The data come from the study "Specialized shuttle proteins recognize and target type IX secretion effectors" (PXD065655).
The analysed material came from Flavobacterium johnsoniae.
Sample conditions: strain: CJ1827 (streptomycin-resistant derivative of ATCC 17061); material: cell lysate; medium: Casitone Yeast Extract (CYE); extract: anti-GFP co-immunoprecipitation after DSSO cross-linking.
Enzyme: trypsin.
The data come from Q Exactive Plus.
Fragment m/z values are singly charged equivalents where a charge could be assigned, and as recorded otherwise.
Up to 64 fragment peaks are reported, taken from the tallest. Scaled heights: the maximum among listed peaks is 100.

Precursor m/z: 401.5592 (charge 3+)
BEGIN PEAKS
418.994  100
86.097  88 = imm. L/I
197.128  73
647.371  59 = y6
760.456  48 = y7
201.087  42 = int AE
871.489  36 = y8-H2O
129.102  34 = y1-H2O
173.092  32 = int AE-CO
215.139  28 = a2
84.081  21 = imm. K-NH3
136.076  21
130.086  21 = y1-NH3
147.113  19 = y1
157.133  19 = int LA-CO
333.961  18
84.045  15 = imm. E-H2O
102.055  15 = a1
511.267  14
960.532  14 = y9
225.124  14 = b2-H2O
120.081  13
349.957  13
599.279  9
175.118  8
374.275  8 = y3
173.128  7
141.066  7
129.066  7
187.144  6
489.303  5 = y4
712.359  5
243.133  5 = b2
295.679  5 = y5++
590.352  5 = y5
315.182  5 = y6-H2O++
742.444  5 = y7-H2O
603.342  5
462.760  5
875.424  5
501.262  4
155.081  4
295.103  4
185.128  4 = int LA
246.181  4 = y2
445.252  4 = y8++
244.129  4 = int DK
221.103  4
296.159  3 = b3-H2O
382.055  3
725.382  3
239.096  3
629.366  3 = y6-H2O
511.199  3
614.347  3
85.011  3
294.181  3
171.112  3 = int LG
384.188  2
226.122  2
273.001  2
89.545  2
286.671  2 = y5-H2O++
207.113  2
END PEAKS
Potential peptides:
  ELAELGTDKVK 99%
Elemental formula: C52H91N13O19 | Theoretical neutral mass: 1201.6554 Da | Precursor mass error: +0.3 ppm | Explained intensity: 61% | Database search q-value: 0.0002 | Protein: Carboxypeptidase Q (Fjoh_3518, A5FE42)